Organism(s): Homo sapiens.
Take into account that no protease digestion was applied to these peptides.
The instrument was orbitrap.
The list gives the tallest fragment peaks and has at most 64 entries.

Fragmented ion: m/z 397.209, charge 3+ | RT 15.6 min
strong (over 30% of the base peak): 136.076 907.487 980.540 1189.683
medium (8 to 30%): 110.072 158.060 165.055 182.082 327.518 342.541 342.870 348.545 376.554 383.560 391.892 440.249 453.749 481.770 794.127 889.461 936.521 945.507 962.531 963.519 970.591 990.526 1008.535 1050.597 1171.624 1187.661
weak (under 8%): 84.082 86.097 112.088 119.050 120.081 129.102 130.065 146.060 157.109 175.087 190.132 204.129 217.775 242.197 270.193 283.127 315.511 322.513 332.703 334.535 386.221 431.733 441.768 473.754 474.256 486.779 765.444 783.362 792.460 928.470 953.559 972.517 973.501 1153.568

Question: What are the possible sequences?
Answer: RIHTRENTY (secure, 99%)

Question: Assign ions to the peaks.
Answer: y1+ = 182.082, y2+ = 283.127, y6+ = 783.362, b2+ = 270.193, b3++ = 204.129, b5++ = 332.703, b7+ = 907.487, b8+ = 1008.535, b8-H2O+ = 990.526, a2+ = 242.197, a8+ = 980.540, immonium L/I = 86.097, immonium H = 110.072, immonium R-NH3 = 112.088, immonium Y = 136.076